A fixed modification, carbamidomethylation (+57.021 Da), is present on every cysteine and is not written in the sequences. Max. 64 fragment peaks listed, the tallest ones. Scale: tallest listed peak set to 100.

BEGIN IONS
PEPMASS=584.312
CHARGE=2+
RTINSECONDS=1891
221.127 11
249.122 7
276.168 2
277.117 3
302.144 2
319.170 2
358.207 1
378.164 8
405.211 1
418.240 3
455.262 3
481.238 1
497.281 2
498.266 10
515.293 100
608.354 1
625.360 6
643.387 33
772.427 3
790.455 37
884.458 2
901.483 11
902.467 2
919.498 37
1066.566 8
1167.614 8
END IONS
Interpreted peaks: 319.17 = y3+ +SGR, 418.24 = y4+ +V, 515.29 = y5+ +P, 643.39 = y6+ +K, 790.46 = y7+ +F, 919.50 = y8+ +E, 1066.57 = y9+ +F, 249.12 = b2+ +TF, 378.16 = b3+ +E, 302.14 = y3-NH3+, 497.28 = y5-H2O+, 498.27 = y5-NH3+, 901.48 = y8-H2O+, 902.47 = y8-NH3+, 221.13 = a2+, 1167.61 = p+, 276.17 = int FK, 277.12 = int FE, 405.21 = int EFK
Putative peptide: TFEFKPVSGR
Estimated confidence: 99%
Molecular formula: C54H82N14O15
Calculated monoisotopic mass: 1166.6084 Da
Neutral mass: 1166.609 Da

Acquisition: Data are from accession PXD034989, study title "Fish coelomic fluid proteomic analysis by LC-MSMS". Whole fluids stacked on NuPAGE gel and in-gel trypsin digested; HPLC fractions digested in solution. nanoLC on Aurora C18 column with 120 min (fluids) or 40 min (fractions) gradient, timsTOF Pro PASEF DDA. The peptides result from digestion with trypsin. Spectra were acquired on timsTOF Pro.